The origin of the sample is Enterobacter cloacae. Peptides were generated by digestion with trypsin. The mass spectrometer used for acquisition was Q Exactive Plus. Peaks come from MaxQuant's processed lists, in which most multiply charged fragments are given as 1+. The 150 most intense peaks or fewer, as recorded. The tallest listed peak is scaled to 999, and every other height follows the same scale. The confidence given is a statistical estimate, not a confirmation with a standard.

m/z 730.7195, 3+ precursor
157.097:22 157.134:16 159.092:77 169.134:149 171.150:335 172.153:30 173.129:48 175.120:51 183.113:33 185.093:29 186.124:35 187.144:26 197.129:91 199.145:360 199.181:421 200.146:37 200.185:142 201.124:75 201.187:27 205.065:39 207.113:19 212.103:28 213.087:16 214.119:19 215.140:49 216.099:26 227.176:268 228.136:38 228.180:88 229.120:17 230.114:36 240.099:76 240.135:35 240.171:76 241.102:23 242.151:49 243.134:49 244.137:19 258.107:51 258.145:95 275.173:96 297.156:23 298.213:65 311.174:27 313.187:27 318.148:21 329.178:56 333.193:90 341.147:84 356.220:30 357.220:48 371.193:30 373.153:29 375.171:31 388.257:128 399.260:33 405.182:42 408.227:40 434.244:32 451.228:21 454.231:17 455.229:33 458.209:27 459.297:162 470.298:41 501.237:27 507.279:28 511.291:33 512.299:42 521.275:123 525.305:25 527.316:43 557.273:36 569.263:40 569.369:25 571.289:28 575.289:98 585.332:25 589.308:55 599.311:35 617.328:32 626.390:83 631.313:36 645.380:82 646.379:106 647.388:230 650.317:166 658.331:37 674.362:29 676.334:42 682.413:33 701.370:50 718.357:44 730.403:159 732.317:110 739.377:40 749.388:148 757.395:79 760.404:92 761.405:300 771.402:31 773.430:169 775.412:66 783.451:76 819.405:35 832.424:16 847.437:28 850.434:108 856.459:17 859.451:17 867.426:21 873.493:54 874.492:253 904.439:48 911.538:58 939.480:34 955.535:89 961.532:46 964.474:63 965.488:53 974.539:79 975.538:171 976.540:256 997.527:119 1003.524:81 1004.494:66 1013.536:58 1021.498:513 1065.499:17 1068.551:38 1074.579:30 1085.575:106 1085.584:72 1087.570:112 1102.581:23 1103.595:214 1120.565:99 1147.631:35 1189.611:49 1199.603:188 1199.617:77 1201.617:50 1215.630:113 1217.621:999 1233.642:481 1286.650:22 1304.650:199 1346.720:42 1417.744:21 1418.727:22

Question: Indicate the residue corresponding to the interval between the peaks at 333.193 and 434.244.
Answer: They sit 101.051 apart, and that matches threonine (T) (residue mass 101.048).

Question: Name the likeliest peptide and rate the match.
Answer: VVVTGLGM(ox)LSPVGNTVESTWK, probability 99%

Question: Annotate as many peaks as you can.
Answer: {"333.19": "y2", "434.24": "y3", "521.28": "y4", "650.32": "y5", "749.39": "y6", "850.43": "y7", "964.47": "y8", "1021.50": "y9", "1120.57": "y10", "1217.62": "y11", "1304.65": "y12", "1417.74": "y13", "199.15": "b2", "298.21": "b3", "399.26": "b4", "569.37": "b6", "626.39": "b7", "773.43": "b8", "832.42": "y7-H2O", "1199.60": "y11-H2O", "1286.65": "y12-H2O", "955.54": "b10-H2O", "171.15": "a2", "228.14": "int GLG", "240.14": "int VTG-H2O", "258.15": "int VTG", "318.15": "int LGM(ox)", "375.17": "int STW", "405.18": "int GM(ox)LS", "159.09": "immonium W", "172.15": "a2 isotope"}

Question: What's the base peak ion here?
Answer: It is y11 at m/z 1217.621: the last 11 residues (PVGNTVESTWK), charge 1+.

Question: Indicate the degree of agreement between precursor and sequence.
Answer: The expected m/z is 730.7207, making the error -1.6 ppm.

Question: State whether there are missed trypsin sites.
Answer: None present.